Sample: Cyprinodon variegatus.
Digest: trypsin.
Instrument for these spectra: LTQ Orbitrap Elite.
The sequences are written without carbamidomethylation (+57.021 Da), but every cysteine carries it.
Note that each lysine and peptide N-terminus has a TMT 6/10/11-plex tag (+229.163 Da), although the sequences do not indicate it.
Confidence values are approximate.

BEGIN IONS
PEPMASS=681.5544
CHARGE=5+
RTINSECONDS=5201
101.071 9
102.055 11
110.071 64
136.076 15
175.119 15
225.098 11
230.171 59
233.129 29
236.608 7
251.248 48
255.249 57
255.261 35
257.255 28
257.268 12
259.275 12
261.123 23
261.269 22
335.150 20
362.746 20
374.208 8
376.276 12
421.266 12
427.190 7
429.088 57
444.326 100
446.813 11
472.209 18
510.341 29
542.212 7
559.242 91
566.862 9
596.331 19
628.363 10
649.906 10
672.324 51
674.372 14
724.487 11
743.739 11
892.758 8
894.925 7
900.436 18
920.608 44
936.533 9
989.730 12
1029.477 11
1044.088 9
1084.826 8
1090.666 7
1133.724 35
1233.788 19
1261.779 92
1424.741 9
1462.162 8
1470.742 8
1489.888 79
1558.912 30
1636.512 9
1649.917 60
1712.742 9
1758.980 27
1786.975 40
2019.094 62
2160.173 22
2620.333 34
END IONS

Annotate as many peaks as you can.
- 101.071: Q immonium
- 102.055: E immonium
- 110.071: H immonium
- 136.076: Y immonium
- 175.119: y1+
- 225.098: internal SH
- 230.171: cleaved tag
- 233.129: internal PY-CO
- 236.608: y3++
- 261.123: internal PY
- 335.150: y2+
- 362.746: b2++
- 374.208: internal PYL
- 421.266: b7+++
- 472.209: y3+
- 510.341: b5++
- 542.212: y4-NH3+
- 559.242: y4+
- 596.331: b11+++
- 672.324: y5+
- 724.487: b2+
- 900.436: y7+
- 920.608: b4+
- 1029.477: y8+
- 1133.724: b6+
- 1233.788: a7+
- 1261.779: b7+
- 1489.888: b9+
- 1649.917: b10+
- 1758.980: a11+
- 1786.975: b11+
- 2160.173: b14+

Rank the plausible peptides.
HKPVVNQVECHPYLSQEDLLSHCR (confidence 0.99)